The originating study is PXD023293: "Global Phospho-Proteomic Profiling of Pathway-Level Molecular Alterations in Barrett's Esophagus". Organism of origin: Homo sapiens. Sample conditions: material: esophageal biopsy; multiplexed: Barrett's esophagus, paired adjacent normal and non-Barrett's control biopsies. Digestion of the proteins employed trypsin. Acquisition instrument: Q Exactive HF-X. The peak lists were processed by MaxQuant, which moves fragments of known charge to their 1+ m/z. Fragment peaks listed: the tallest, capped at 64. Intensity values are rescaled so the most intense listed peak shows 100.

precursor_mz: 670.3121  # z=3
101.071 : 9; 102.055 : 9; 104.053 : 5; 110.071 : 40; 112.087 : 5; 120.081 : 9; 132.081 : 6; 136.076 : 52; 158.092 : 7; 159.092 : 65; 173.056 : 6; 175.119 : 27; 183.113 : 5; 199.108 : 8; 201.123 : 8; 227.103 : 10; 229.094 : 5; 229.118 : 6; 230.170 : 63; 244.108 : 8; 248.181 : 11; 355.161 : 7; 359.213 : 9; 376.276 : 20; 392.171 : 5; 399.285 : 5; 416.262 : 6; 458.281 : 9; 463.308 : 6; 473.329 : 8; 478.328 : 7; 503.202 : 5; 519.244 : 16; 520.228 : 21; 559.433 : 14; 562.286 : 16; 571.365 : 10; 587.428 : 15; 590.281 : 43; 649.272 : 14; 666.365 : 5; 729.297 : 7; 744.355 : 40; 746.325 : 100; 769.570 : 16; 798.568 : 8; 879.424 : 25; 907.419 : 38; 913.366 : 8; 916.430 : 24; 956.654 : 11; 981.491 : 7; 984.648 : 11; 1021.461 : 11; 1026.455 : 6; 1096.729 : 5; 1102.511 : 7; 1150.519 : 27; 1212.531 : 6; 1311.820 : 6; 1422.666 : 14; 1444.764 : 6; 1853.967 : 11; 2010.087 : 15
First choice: (tmt)-EC(cam)APGYWGLPEQGC(cam)R, 99%
Modified residues: a TMT 6/10/11-plex tag on the N-terminus, carbamidomethylation on C2 and carbamidomethylation on C14; Calculated monoisotopic mass: 2007.9134 Da; Bond coverage: 12 of 14; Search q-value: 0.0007; Protein match: Laminin subunit alpha-5 (LAMA5, O15230); Location: 2101-2115; Organism: Homo sapiens
Explained peaks:
| m/z | ion |
|---|---|
| 101.071 | imm. Q |
| 102.055 | imm. E |
| 112.087 | imm. R-NH3 |
| 136.076 | imm. Y |
| 158.092 | y1-NH3 |
| 159.092 | imm. W |
| 175.119 | y1 |
| 199.108 | internal PE-CO |
| 227.103 | internal PE |
| 230.170 | cleaved tag |
| 244.108 | internal WG |
| 355.161 | internal PEQ |
| 359.213 | b1 |
| 392.171 | y3 |
| 503.202 | y4-NH3 |
| 519.244 | b2 |
| 520.228 | y4 |
| 562.286 | a3 |
| 590.281 | b3 |
| 649.272 | y5 |
| 729.297 | y6-NH3 |
| 744.355 | b5 |
| 746.325 | y6 |
| 879.424 | a6 |
| 907.419 | b6 |
| 916.430 | y8 |
| 1102.511 | y9 |
| 1150.519 | b8 |